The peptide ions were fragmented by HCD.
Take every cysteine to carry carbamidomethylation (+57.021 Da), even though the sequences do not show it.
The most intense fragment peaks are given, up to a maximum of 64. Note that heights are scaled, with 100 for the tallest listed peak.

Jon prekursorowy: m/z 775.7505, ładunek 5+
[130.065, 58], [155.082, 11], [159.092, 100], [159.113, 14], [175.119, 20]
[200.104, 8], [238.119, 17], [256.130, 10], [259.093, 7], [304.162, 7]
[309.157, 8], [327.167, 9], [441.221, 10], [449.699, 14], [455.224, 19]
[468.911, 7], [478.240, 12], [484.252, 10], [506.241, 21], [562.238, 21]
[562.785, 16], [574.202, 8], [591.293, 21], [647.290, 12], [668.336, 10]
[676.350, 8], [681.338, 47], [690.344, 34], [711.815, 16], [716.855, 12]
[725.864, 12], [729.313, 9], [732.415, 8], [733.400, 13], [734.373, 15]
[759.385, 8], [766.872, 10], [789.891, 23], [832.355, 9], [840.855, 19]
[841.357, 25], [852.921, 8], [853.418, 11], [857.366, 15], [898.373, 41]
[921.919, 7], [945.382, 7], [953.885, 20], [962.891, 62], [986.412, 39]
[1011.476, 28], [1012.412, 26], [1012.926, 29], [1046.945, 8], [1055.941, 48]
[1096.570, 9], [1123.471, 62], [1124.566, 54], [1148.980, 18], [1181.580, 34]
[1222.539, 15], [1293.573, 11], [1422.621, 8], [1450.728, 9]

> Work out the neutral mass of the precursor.
3873.716 Da, from (m/z − 1.00728) × 5.

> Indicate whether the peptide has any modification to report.
No modifications to list.

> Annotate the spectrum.
  155.08 b(2)
  159.09 imm(W)
  175.12 y(1)
  200.10 internal AQ
  238.12 internal GPT-18
  256.13 internal GPT
  259.09 internal EE
  304.16 y(2)
  327.17 internal GPTA
  441.22 y(3)
  449.70 b(8)^2
  506.24 b(9)^2
  562.24 y(8)^2
  562.79 b(10)^2
  591.29 b(11)^2
  647.29 y(10)^2
  681.34 b(13)-18^2
  690.34 b(13)^2
  711.82 y(11)^2
  716.86 b(14)-18^2
  725.86 b(14)^2
  729.31 y(5)
  789.89 b(15)^2
  840.86 y(13)^2
  841.36 y(13)^2 iso1
  857.37 y(6)
  953.89 y(15)-18^2
  962.89 y(15)^2
  986.41 y(7)
  1011.48 b(9)
  1046.95 y(17)-18^2
  1055.94 y(17)^2
  1096.57 a(10)
  1123.47 y(8)
  1124.57 b(10)
  1148.98 y(18)^2
  1181.58 b(11)
  1222.54 y(9)
  1293.57 y(10)
  1422.62 y(11)
  1450.73 b(14)

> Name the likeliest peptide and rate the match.
PGAEEREELLGPTAQWSVEDEEEAVHEQCQHER
Confidence: high

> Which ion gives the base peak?
What appears at m/z 159.092 is imm(W), namely the immonium ion of tryptophan.

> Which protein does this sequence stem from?
Lymphocyte-specific protein 1 (LSP1, P33241), residues 8 to 40.

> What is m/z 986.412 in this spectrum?
What appears at m/z 986.412 is y(7), namely the last 7 residues (EQCQHER), charge 1+.

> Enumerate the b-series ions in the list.
b2, b8, b9, b10, b11, b13, b14 and b15.